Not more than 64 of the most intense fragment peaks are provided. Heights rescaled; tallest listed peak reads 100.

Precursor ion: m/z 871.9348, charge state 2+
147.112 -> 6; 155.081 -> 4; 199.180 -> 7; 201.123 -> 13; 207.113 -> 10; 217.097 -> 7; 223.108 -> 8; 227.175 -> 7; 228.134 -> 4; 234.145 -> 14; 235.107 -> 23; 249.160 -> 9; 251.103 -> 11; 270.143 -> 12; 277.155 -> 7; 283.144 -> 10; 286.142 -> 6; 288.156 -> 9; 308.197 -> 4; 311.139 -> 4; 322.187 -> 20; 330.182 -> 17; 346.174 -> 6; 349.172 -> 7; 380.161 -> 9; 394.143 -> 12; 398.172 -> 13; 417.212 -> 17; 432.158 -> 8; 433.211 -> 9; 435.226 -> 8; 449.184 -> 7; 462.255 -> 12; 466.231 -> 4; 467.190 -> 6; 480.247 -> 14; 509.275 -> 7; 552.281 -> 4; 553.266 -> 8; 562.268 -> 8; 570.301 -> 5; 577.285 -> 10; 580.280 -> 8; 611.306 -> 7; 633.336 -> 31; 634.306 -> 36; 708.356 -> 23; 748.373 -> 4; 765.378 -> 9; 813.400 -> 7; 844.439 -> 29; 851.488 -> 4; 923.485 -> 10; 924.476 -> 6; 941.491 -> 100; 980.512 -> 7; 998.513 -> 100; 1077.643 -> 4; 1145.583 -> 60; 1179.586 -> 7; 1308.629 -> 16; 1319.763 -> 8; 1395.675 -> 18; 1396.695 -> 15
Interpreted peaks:
- y1 +K, 147.112
- y2 +S, 234.145
- y3 +D, 349.172
- y4 +L, 462.255
- y5 +D, 577.285
- y6 +G, 634.306
- y8 +PI, 844.439
- y9 +P, 941.491
- y10 +G, 998.513
- y11 +F, 1145.583
- y12 +Y, 1308.629
- y13 +S, 1395.675
- b2 +FS, 235.107
- b4 +LS, 435.226
- y9-H2O, 923.485
- y9-NH3, 924.476
- y10-H2O, 980.512
- b2-H2O, 217.097
- b3-H2O, 330.182
- b4-H2O, 417.212
- b5-H2O, 580.280
- a2, 207.113
- GP internal, 155.081
- SL internal, 201.123
- SY-CO internal, 223.108
- SY internal, 251.103
- SLS-H2O internal, 270.143
- YF-CO internal, 283.144
- SLS internal, 288.156
- PPI internal, 308.197
- YF internal, 311.139
- SYF-H2O internal, 380.161
- SYF internal, 398.172
- PPIGD internal, 480.247
- PIGDLD internal, 611.306
Candidate sequences:
- FSLSYFGPPIGDLDSK - high
Mods: none
Theoretical neutral mass: 1741.8563 Da
Precursor error: -0.7 ppm
Intensity explained: 72%
Bonds covered: 13 of 15
Stretches of unproven order: F1-S2, P9-I10

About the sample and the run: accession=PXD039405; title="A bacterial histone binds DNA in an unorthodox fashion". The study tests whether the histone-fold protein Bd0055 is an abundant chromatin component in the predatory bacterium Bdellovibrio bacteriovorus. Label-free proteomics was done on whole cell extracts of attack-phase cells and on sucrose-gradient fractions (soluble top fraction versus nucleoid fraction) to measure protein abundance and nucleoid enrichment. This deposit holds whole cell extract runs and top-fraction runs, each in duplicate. Sample conditions: organism: Bdellovibrio bacteriovorus; material: cells; extract: whole cell extract; method: Q Exactive, HCD, 120 min gradient. The protease here was trypsin. Frag. method: HCD.